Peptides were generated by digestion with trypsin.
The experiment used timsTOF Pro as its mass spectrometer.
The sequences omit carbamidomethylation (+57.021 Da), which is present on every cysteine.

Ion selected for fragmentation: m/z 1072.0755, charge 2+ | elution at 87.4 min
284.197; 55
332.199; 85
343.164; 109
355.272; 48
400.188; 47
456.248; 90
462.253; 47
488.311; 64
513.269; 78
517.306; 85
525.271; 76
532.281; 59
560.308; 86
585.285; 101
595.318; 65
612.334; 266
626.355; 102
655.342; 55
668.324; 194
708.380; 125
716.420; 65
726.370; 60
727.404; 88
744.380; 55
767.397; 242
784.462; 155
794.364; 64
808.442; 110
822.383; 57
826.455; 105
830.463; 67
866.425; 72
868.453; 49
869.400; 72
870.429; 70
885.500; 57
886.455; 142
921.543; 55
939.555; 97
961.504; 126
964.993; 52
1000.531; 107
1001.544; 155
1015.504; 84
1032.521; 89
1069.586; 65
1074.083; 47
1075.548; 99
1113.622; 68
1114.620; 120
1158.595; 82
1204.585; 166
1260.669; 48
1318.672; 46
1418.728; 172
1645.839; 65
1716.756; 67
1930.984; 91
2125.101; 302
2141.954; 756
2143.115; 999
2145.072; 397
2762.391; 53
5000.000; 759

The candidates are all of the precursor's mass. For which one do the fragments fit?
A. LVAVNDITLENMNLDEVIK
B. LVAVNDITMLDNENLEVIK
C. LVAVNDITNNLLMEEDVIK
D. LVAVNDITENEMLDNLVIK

LVAVNDITLENMNLDEVIK, labeled A.

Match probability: 99%
Assigned peaks: 488.311 (y4), 716.420 (y6), 830.463 (y7), 961.504 (y8), 1075.548 (y9), 1204.585 (y10), 1418.728 (y12), 1930.984 (y17), 284.197 (b3), 612.334 (b6), 826.455 (b8), 939.555 (b9), 595.318 (b6-NH3), 921.543 (b9-H2O), 343.164 (internal-NDI)